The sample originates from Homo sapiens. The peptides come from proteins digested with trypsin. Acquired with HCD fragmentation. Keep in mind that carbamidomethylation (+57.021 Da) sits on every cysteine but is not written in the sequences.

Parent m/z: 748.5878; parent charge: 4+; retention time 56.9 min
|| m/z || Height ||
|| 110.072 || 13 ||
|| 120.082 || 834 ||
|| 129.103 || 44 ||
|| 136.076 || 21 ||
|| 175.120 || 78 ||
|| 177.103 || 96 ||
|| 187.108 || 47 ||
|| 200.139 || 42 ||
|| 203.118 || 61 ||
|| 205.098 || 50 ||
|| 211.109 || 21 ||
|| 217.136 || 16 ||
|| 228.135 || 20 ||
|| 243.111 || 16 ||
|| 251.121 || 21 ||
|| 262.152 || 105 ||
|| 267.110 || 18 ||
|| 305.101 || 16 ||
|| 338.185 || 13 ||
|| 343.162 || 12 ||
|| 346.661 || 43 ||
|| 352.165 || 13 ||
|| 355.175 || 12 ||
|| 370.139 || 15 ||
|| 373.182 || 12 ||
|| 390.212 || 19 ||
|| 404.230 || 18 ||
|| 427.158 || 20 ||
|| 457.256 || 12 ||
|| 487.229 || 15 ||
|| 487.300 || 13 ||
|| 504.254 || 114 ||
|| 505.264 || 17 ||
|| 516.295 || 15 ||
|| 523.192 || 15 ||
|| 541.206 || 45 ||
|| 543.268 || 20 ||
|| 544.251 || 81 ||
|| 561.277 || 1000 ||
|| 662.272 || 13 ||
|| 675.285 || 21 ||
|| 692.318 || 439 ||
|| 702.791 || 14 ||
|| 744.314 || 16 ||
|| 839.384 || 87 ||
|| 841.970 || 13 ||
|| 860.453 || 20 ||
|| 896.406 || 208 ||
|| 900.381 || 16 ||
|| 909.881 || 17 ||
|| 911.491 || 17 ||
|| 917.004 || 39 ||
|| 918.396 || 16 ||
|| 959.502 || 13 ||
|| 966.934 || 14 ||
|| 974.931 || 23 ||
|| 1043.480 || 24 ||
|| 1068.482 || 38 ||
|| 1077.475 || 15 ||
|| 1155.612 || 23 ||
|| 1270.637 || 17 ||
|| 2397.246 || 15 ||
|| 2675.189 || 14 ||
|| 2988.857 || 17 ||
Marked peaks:
175.120,y1 +R
262.152,y2 +S
390.212,y3 +Q
504.254,y4 +N
561.277,y5 +G
692.318,y6 +M
346.661,y6(2+)
839.384,y7 +F
896.406,y8 +G
1043.480,y9 +F
702.791,b15(2+)
918.396,b20(2+)
974.931,b21(2+) +L
373.182,y3-17
487.229,y4-17
543.268,y5-18
544.251,y5-17
675.285,y6-17
370.139,b5-18
427.158,b6-18
541.206,b8-18
177.103,int. FG-28
205.098,int. FG
228.135,int. GGL
243.111,int. NQ
338.185,int. SHI
352.165,int. FGF
110.072,immonium H
120.082,immonium F
Top candidate: EGSGGGGGMDDIFSHIFGGGLFGFMGNQSR [fairly high]
Modifications: none
Calculated mass: 2990.3076 Da
Mass error: +4.8 ppm
Cleavages seen: 11 of 29
From protein: DnaJ homolog subfamily A member 2 (DNAJA2, O60884)
Observed mass: 2990.322 Da